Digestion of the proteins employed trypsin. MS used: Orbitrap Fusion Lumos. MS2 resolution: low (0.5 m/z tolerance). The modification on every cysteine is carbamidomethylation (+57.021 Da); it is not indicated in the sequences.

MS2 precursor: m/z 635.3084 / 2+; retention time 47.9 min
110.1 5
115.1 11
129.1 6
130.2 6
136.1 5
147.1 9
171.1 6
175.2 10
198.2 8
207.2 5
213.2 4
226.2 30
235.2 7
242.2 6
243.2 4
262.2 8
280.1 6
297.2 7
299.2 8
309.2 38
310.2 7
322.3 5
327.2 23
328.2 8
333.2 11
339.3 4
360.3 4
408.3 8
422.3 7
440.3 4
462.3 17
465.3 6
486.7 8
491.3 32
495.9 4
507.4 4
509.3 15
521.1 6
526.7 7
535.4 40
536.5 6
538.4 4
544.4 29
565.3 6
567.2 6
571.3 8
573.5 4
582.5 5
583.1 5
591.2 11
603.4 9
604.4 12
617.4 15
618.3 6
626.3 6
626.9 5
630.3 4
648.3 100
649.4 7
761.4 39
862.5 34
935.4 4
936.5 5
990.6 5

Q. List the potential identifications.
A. (pyro)-QAPQTLGEEASR (confident, 99%)

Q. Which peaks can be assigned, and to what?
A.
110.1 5 ?
115.1 11 ?
129.1 6 ?
130.2 6 ?
136.1 5 ?
147.1 9 ?
171.1 6 ?
175.2 10 y1
198.2 8 ?
207.2 5 ?
213.2 4 ?
226.2 30 ?
235.2 7 ?
242.2 6 ?
243.2 4 ?
262.2 8 ?
280.1 6 b3
297.2 7 ?
299.2 8 ?
309.2 38 ?
310.2 7 ?
322.3 5 ?
327.2 23 ?
328.2 8 ?
333.2 11 y3
339.3 4 ?
360.3 4 ?
408.3 8 b4
422.3 7 ?
440.3 4 ?
462.3 17 y4
465.3 6 ?
486.7 8 ?
491.3 32 b5-18
495.9 4 y9^2
507.4 4 ?
509.3 15 b5
521.1 6 ?
526.7 7 ?
535.4 40 y10-18^2
536.5 6 ?
538.4 4 ?
544.4 29 y10^2
565.3 6 ?
567.2 6 ?
571.3 8 ?
573.5 4 ?
582.5 5 ?
583.1 5 ?
591.2 11 y5
603.4 9 ?
604.4 12 b6-18
617.4 15 ?
618.3 6 ?
626.3 6 ?
626.9 5 ?
630.3 4 y6-18
648.3 100 y6
649.4 7 y6+i
761.4 39 y7
862.5 34 y8
935.4 4 ?
936.5 5 ?
990.6 5 ?

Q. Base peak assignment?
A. The peak at m/z 648.3 belongs to y6, i.e. the last 6 residues (GEEASR), charge 1+.

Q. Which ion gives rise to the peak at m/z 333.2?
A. m/z 333.2 is due to y3, that is, the last 3 residues (ASR), charge 1+.